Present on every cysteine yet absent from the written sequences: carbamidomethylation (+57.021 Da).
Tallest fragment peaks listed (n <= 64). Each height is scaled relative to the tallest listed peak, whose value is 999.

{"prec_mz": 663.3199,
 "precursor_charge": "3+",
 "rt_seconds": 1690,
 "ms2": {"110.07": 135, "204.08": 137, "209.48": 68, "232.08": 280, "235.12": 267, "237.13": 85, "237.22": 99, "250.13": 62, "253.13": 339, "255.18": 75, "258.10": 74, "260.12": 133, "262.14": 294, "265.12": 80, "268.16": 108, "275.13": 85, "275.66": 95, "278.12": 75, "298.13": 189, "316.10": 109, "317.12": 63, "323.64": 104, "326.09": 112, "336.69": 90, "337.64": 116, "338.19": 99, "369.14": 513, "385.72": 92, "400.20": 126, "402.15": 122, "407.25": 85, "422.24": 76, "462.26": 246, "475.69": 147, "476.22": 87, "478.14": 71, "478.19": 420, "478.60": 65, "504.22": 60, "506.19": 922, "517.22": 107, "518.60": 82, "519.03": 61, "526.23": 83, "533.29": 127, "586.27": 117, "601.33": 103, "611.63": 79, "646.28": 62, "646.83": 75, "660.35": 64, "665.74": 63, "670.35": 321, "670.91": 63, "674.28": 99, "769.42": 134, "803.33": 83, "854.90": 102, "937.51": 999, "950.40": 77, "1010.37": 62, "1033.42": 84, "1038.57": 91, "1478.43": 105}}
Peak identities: 262.14 y2 +DK, 462.26 y4 +SL, 533.29 y5 +A, 670.35 y6 +H, 769.42 y7 +V, 937.51 y9 +PA, 1038.57 y10 +T, 232.08 b2 +AC, 369.14 b3 +H, 506.19 b4 +H, 674.28 b6 +PA, 337.64 b6^2, 803.33 b7 +E, 950.40 b8 +F, 475.69 b8^2, 526.23 b9^2 +T, 1033.42 b9-18, 517.22 b9-18^2, 854.90 b16-18^2, 204.08 a2, 478.19 a4, 237.13 int VH, 275.13 int HH, 110.07 imm. H
Interpretation: ACHHPAEFTPAVHASLDK, 99%
Modifications: only the fixed ones | Chemical formula: C87H130N26O26S | Calculated monoisotopic mass: 1986.9370 Da | Precursor mass error: +0.4 ppm | Explained intensity: 59% | Backbone bonds with an ion: 12 of 17

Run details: Recorded for this sample: extract: tryptic peptide digest. The peptides result from digestion with trypsin. Instrument: timsTOF HT.